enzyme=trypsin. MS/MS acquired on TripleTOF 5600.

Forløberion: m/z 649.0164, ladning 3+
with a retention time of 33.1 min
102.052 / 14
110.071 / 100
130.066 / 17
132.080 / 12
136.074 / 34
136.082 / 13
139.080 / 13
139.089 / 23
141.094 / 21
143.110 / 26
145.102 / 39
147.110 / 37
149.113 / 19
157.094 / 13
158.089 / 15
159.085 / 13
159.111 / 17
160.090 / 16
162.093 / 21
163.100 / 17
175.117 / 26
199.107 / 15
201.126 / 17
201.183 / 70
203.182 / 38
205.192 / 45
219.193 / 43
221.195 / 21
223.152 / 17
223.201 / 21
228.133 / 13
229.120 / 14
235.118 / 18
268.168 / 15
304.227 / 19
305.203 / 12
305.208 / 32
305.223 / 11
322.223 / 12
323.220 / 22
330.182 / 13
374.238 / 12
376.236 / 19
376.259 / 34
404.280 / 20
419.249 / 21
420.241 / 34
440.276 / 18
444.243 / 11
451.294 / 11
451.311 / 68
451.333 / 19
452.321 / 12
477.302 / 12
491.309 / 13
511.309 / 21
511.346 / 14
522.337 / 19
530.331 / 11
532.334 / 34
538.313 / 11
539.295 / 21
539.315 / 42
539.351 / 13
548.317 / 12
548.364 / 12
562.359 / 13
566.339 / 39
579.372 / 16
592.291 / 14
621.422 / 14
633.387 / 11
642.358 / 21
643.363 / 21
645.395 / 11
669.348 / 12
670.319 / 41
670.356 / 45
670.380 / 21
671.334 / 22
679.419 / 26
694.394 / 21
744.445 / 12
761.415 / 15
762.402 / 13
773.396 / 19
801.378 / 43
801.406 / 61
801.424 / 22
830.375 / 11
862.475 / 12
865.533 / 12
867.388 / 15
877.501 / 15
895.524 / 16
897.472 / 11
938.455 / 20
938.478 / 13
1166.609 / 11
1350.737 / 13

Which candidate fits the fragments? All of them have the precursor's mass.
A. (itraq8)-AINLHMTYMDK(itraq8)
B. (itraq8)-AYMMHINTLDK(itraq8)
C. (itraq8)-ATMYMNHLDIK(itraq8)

B, (itraq8)-AYMMHINTLDK(itraq8).

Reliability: 99%
Peak assignments: 451.311 [y1], 566.339 [y2], 679.419 [y3], 539.315 [b2], 670.356 [b3], 801.406 [b4], 938.455 [b5], 877.501 [y5-NH3], 511.309 [a2], 642.358 [a3], 773.396 [a4], 110.071 [H immonium], 136.074 [Y immonium]